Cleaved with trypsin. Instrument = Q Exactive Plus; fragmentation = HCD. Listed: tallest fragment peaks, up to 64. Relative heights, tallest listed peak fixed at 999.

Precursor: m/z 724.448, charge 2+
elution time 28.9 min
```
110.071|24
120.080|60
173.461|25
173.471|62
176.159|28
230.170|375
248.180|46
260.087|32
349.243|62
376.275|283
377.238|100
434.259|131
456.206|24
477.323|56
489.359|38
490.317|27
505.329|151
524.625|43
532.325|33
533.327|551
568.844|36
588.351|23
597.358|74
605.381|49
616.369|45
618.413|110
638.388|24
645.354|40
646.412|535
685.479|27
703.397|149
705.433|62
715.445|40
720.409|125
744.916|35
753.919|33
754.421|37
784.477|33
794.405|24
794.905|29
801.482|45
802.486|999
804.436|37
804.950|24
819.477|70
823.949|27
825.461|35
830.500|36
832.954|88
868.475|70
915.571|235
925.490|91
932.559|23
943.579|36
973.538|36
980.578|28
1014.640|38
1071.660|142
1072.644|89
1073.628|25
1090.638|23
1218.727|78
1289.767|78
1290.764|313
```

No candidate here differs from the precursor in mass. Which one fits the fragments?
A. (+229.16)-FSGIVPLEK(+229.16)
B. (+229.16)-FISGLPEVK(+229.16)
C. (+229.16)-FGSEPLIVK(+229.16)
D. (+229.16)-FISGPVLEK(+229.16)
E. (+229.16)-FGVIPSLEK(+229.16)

E fits best. Compare the matched b and y ions: 8 for A, 6 for B, 7 for C, 8 for D and 12 for E.

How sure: 99%
Matched peaks: 120.080 = imm F; 230.170 = whole tag; 349.243 = a1; 376.275 = y1; 377.238 = b1; 434.259 = b2; 505.329 = a3; 533.327 = b3; 618.413 = a4; 646.412 = b4; 705.433 = y4; 715.445 = precursor-H2O^2; 784.477 = y5-H2O; 802.486 = y5; 830.500 = b6; 915.571 = y6; 943.579 = b7; 1014.640 = y7; 1071.660 = y8